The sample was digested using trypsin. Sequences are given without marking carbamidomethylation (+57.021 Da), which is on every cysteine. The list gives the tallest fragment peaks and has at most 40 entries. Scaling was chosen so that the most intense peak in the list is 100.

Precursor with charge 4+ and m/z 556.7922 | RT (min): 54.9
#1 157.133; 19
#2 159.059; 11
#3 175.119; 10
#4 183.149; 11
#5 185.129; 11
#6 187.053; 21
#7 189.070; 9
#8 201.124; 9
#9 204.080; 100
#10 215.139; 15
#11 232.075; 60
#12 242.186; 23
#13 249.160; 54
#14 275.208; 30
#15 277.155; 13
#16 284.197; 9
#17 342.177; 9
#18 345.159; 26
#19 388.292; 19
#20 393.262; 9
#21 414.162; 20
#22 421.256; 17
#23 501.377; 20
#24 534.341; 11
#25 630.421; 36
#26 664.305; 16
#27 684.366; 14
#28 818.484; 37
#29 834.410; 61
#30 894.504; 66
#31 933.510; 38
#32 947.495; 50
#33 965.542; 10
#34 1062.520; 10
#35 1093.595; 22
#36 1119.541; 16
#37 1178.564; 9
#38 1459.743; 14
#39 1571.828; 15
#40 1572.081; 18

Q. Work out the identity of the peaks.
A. AL-CO internal (157.133) | AL internal (185.129) | GM internal (189.070) | a2 (204.080) | b2 (232.075) | LK internal (242.186) | y2 (275.208) | LGI internal (284.197) | b3 (345.159) | y3 (388.292) | PNSD internal (414.162) | GIIH internal (421.256) | y4 (501.377) | y5 (630.421) | y7 (818.484) | y8 (933.510) | b11 (1178.564) | y13 (1459.743)

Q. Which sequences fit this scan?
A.
  CALGIIHPNSDIDGMEILKK (confidence 99%)

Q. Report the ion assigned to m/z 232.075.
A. The peak at m/z 232.075 is the ion b2, which here means the first 2 residues (CA), charge 1+.

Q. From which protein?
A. Peptidase_M16 domain-containing protein (A0A5K4FEC2), residues 230 to 249 (shared; other genes: 1).